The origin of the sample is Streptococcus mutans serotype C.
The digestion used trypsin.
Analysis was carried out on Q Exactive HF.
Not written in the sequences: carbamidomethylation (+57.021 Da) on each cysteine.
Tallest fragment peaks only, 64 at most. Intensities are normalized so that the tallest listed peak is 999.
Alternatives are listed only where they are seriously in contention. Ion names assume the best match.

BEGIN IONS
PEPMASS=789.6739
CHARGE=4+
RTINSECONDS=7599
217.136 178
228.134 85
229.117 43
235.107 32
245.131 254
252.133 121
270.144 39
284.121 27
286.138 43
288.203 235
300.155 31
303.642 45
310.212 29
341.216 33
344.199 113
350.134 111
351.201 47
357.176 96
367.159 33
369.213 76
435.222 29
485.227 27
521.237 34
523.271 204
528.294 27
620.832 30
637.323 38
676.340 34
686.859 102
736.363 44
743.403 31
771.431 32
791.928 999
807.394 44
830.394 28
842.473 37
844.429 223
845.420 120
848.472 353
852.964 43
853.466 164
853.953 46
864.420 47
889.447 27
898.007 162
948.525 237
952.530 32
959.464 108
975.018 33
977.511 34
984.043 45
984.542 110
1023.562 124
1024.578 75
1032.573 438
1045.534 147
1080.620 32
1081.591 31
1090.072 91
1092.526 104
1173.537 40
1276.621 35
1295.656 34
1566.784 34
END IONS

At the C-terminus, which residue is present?
The residue is arginine (R).

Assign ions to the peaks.
288.203 is y(2) +LR, 1045.534 is y(9), 523.271 is y(9)^2, 637.323 is y(11)^2 +ID, 686.859 is y(12)^2 +V, 743.403 is y(13)^2 +L, 791.928 is y(14)^2 +P, 528.294 is y(14)^3, 848.472 is y(15)^2 +L, 898.007 is y(16)^2 +V, 948.525 is y(17)^2 +T, 984.043 is y(18)^2 +A, 1032.573 is y(19)^2 +P, 1090.072 is y(20)^2 +D, 245.131 is b(2) +LM, 344.199 is b(3) +V, 736.363 is b(7), 807.394 is b(8) +A, 864.420 is b(9) +G, 977.511 is b(10) +I, 1092.526 is b(11) +D, 1023.562 is y(19)-H2O^2, 217.136 is a(2), 229.117 is ID internal, 252.133 is PAT-H2O internal, 270.144 is PAT internal, 284.121 is DPA internal, 286.138 is GID internal, 300.155 is IDA internal, 310.212 is VLP internal, 357.176 is AGID internal, 369.213 is PATV internal

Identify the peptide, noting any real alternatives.
  LMVYTGAAGIDPATVLPLVIDAGTNREELR 0.99
Likely co-fragmented peptide: LNLKLDGVINIDVDPACLVER/3 at m/z 789.43, with 228.134 is b(2), 341.216 is b(3), 676.340 is y(5), 844.429 is y(7), 959.464 is y(8)